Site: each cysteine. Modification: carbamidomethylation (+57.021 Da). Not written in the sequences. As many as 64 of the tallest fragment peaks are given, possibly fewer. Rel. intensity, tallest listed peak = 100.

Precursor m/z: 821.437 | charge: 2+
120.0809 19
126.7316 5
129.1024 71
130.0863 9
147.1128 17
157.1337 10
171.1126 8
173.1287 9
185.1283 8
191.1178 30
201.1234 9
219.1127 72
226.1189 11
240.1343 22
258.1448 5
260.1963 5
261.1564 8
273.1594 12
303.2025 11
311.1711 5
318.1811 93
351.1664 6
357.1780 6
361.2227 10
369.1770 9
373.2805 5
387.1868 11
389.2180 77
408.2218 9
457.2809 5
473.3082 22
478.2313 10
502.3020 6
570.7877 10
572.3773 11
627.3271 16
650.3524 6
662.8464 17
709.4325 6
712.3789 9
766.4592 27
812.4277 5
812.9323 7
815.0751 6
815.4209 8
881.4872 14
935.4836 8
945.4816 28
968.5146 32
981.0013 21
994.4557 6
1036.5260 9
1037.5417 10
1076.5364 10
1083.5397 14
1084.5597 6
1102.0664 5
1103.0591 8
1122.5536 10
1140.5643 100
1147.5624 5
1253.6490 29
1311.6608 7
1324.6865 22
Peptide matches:
  AFVAIGDSN(deam)GHVGLGVK | confident, 99%
Mods: deamidation on N9
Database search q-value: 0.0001
Source protein: Small ribosomal subunit protein uS5 (NEMVEDRAFT_v1g178799, A7RJJ7)
Residues: 110-126
Species: Nematostella vectensis
Neutral mass: 1640.859 Da
Fragment assignments: 120.08 (Imm-F), 129.10 (y_1-H2O), 130.09 (y_1-NH3), 147.11 (y_1), 157.13 (internal-AI-CO), 171.11 (internal-VA), 185.13 (internal-AI), 191.12 (a_2), 219.11 (b_2), 303.20 (y_3), 318.18 (b_3), 357.18 (internal-AIGD), 361.22 (a_4), 389.22 (b_4), 473.31 (y_5), 502.30 (b_5), 570.79 (y_12++), 572.38 (y_6), 627.33 (y_13++), 662.85 (y_14++), 709.43 (y_7), 712.38 (y_15++), 766.46 (y_8), 812.43 (precursor-H2O++), 812.93 (precursor-H2O++ isotope), 881.49 (y_9), 968.51 (y_10), 1083.54 (y_11), 1122.55 (y_12-H2O), 1140.56 (y_12), 1253.65 (y_13), 1324.69 (y_14)

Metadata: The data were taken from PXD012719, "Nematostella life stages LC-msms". The specimen is from Nematostella vectensis. enzyme=trypsin. The instrument was Q Exactive, and the fragmentation method was HCD.